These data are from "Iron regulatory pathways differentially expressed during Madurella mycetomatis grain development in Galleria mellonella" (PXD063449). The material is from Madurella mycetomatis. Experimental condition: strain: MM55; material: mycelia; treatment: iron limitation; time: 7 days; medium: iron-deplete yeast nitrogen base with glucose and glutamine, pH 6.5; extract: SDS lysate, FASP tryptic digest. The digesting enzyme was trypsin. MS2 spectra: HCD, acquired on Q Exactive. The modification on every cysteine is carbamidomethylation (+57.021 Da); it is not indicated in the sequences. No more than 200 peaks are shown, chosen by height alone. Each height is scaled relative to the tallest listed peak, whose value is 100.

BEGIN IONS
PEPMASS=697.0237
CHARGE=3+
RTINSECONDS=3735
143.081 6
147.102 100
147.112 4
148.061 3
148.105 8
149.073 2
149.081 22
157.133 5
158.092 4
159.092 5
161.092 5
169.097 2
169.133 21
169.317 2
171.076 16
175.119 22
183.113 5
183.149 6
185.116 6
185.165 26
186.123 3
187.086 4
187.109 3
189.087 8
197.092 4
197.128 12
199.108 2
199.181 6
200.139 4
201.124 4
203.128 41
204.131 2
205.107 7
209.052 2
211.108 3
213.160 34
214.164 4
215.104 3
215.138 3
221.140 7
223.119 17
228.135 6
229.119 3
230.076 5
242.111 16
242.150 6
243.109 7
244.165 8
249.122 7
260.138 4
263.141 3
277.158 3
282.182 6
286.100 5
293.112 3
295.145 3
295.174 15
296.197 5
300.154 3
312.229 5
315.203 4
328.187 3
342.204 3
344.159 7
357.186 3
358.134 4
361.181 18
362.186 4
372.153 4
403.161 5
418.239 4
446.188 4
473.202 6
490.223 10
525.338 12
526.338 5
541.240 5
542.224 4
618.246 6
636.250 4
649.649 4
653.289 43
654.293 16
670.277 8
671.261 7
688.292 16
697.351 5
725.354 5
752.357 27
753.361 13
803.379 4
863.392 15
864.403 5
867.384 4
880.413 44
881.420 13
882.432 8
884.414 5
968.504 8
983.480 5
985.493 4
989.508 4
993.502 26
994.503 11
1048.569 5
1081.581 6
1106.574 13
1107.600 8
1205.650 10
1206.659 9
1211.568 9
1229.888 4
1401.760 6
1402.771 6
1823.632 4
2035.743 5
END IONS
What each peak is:
* 158.09 = y1-NH3
* 161.09 = a2
* 171.08 = b2-H2O
* 175.12 = y1
* 189.09 = b2
* 242.11 = b3-H2O
* 296.20 = PVV internal
* 312.23 = VVL internal
* 344.16 = y3-NH3
* 358.13 = DNQ internal
* 361.18 = y3
* 362.19 = y3 iso1
* 372.15 = AADN internal
* 446.19 = b5
* 473.20 = y4-NH3
* 490.22 = y4
* 542.22 = b6-H2O
* 653.29 = y5
* 654.29 = y5 iso1
* 670.28 = b7-H2O
* 671.26 = b7-NH3
* 688.29 = b7
* 752.36 = y6
* 753.36 = y6 iso1
* 863.39 = y7-NH3
* 864.40 = y7-NH3 iso1
* 867.38 = b9-NH3
* 880.41 = y7
* 881.42 = y7 iso1
* 884.41 = b9
* 983.48 = b10
* 993.50 = y8
* 994.50 = y8 iso1
* 1106.57 = y9
* 1205.65 = y10
* 1206.66 = y10 iso1
* 1401.76 = y12
* 1402.77 = y12 iso1
Best candidate: STAADNQPVVLIQVYEGER
Certainty: very strong
Not ruled out: none close
PTMs: none
Theoretical neutral mass: 2088.0487 Da
Precursor mass error: +0.3 ppm
Explained intensity: 42%
Cleavages seen: 12 of 18
Protein's organism: Madurella mycetomatis
Observed mass: 2088.049 Da
Residues whose order the peaks leave open: S1-T2, A3-D5, N6-Q7, P8-V9, G17-E18